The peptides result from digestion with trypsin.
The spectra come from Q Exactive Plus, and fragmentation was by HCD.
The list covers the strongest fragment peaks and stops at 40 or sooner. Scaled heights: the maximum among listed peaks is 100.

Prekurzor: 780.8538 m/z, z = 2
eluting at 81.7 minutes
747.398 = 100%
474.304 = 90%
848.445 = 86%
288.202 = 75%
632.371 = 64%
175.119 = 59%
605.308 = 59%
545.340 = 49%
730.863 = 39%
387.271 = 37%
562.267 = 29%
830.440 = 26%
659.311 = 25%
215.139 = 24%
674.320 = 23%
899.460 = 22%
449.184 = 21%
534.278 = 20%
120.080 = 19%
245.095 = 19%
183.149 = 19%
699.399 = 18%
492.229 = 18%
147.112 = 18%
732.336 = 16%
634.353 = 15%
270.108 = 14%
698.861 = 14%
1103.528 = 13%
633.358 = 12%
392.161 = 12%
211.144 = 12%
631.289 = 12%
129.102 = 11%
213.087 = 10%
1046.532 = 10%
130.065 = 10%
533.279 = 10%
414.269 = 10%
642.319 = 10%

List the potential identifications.
LPM(ox)FGC(triox)TDSASVLR
Confidence in the match: 90%

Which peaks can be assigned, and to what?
[(120.080, "imm(F)"), (175.119, "y1"), (183.149, "a2"), (211.144, "b2"), (245.095, "int PM(ox)"), (288.202, "y2"), (387.271, "y3"), (392.161, "int PM(ox)F"), (449.184, "int PM(ox)FG"), (474.304, "y4"), (545.340, "y5"), (562.267, "b5"), (632.371, "y6"), (747.398, "y7"), (830.440, "y8-H2O"), (848.445, "y8")]

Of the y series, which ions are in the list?
y1, y2, y3, y4, y5, y6, y7 and y8.

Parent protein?
Ribulose bisphosphate carboxylase small subunit domain-containing protein (Mp_4g06040, A0AAF6B6U5), residues 130 to 143 (shared; other genes: 1).

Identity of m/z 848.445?
At m/z 848.445: y8, corresponding to the last 8 residues (TDSASVLR), charge 1+.

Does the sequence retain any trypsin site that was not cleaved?
There are none.